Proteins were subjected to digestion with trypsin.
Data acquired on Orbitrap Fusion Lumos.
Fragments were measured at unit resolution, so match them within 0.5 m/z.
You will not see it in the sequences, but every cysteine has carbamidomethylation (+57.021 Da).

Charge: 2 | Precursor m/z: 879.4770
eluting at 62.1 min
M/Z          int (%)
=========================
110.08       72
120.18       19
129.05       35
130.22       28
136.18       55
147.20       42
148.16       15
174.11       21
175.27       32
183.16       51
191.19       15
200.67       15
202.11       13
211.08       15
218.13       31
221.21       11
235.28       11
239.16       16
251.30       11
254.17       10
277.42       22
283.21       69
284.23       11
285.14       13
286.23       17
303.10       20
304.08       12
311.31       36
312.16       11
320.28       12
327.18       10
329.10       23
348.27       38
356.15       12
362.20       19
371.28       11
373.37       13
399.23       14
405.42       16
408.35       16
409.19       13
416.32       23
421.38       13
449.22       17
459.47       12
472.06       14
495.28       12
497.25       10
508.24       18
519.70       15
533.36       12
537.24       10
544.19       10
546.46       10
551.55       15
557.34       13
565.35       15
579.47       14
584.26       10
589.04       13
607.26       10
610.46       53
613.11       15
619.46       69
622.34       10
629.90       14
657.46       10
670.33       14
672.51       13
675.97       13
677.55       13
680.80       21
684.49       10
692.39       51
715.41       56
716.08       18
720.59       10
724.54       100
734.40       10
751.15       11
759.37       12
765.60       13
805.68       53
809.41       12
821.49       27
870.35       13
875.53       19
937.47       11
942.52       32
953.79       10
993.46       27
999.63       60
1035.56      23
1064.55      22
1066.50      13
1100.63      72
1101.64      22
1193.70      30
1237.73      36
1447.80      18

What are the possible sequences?
FYPLHTGHIYLIQR
Match probability: 99%
Runners-up: none close

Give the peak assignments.
110.08 is imm H | 136.18 is imm Y | 175.27 is y1 | 283.21 is a2 | 285.14 is y2-H2O | 286.23 is y2-NH3 | 303.10 is y2 | 311.31 is b2 | 408.35 is b3 | 416.32 is y3 | 472.06 is y7++ | 619.46 is y10++ | 675.97 is y11++ | 692.39 is y5 | 724.54 is y12++ | 759.37 is b6 | 805.68 is y6 | 942.52 is y7 | 999.63 is y8 | 1066.50 is b9 | 1100.63 is y9 | 1101.64 is y9 iso1 | 1237.73 is y10 | 1447.80 is y12